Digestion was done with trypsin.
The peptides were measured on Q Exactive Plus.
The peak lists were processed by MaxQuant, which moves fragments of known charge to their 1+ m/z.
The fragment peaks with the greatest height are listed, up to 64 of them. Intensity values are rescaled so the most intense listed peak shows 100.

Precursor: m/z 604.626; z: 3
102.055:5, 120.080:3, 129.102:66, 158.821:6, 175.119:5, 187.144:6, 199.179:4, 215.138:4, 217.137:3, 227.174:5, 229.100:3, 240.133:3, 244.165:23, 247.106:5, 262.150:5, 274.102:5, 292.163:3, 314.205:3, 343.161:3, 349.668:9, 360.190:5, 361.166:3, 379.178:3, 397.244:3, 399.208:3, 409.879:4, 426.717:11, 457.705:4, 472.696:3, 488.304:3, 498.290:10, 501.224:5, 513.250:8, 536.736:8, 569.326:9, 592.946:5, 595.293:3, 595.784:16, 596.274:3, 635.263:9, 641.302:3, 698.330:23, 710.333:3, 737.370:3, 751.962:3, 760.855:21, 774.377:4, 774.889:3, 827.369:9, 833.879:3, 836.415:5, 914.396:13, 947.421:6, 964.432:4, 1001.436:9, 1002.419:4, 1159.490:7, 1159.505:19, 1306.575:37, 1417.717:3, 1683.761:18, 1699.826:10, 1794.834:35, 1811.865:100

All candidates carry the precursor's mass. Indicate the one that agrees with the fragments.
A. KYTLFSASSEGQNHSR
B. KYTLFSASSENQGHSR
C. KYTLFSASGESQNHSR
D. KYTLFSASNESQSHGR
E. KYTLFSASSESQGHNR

Answer: A
The b and y ions that match come to 19 for A, 17 for B, 16 for C, 12 for D and 15 for E.

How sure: 99%
Marked peaks: {"imm(E)": 102.055, "imm(F)": 120.080, "y1+": 175.119, "y2+": 262.150, "int. SEG": 274.102, "b2+": 292.163, "y6++": 349.668, "y3+": 399.208, "y8++": 457.705, "y9++": 501.224, "y4+": 513.250, "y10++": 536.736, "y5+": 641.302, "y6+": 698.330, "y13++": 710.333, "y14++": 760.855, "y7+": 827.369, "y15-NH3++": 833.879, "y8+": 914.396, "y9+": 1001.436, "y11+": 1159.505, "y12+": 1306.575, "y15+": 1683.761, "prec+": 1811.865}